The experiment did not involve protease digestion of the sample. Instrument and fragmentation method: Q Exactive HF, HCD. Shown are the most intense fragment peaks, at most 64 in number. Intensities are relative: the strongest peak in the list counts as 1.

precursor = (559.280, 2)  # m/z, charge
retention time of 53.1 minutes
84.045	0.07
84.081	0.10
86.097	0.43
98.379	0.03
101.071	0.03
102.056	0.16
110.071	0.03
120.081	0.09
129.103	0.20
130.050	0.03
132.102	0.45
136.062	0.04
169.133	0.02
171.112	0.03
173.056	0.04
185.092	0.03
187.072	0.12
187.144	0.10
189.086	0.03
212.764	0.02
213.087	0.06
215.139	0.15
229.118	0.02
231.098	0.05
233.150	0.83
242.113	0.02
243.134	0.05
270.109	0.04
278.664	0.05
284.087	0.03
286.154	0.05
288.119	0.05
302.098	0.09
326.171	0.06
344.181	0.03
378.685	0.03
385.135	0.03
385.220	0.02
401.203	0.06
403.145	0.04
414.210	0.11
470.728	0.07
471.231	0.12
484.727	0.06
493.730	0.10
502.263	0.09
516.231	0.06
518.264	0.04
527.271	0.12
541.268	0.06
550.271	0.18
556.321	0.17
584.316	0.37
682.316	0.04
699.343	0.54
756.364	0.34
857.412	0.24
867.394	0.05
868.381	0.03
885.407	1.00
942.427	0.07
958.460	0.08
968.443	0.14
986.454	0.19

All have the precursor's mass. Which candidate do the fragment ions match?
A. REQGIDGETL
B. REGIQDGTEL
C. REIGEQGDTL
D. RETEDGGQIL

The answer is A, REQGIDGETL. Matched b and y fragment ions: 12 for A, 9 for B, 6 for C and 5 for D.

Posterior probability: 99%
Marked peaks: Imm-E-18 at 84.05, Imm-L/I at 86.10, Imm-Q at 101.07, Imm-E at 102.06, y1 at 132.10, GI internal at 171.11, DG internal at 173.06, GE internal at 187.07, ET-18 internal at 213.09, y2-18 at 215.14, ID internal at 229.12, ET internal at 231.10, y2 at 233.15, GET-18 internal at 270.11, DGE-18 internal at 284.09, b2 at 286.15, GET internal at 288.12, DGE internal at 302.10, y3-18 at 344.18, b7^2 at 378.69, y4-18 at 401.20, DGET internal at 403.15, b3 at 414.21, b4 at 471.23, b9-18^2 at 484.73, b9^2 at 493.73, y5-18 at 516.23, precursor-18^2 at 550.27, a5 at 556.32, b5 at 584.32, b6-17 at 682.32, b6 at 699.34, b7 at 756.36, a8 at 857.41, b8-18 at 867.39, b8-17 at 868.38, b8 at 885.41, a9 at 958.46, b9-18 at 968.44, b9 at 986.45